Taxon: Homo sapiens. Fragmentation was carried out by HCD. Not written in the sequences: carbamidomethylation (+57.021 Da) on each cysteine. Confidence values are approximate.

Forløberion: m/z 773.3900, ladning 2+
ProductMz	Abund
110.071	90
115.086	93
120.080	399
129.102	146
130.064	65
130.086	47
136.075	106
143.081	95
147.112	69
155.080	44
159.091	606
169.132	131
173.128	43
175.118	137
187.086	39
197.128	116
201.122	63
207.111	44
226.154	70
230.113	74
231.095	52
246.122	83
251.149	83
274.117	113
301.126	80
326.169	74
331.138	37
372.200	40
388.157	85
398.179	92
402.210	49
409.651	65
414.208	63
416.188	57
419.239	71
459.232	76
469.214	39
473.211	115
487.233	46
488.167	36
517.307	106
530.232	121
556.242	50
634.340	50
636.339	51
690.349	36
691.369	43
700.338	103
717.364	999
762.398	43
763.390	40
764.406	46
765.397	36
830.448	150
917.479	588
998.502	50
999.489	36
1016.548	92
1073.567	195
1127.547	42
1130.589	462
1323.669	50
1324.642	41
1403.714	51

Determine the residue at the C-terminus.
Residue: arginine (R).

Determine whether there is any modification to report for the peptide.
Yes. To be listed: carbamylation on the N-terminus.

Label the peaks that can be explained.
175.118 = y1 | 419.239 = y3 | 717.364 = y6 | 830.448 = y7 | 917.479 = y8 | 1016.548 = y9 | 1073.567 = y10 | 1130.589 = y11 | 143.081 = b1 | 230.113 = b2 | 416.188 = b3 | 473.211 = b4 | 530.232 = b5 | 1127.547 = b11 | 402.210 = y3-17 | 700.338 = y6-17 | 398.179 = b3-18 | 115.086 = a1 | 173.128 = int. SI-28 | 201.122 = int. SI | 246.122 = int. SW-28 | 274.117 = int. SW | 301.126 = int. WGG | 331.138 = int. SWG | 388.157 = int. SWGG | 120.080 = imm. F | 159.091 = imm. W

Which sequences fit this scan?
(+43.01)-VSWGGVSIPNSPFR
Estimated confidence: fairly confident, 90%
Other possibilities: none in contention

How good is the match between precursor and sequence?
The expected m/z is 773.3941, making the error -5.3 ppm.

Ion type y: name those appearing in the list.
y1, y3, y6, y7, y8, y9, y10 and y11.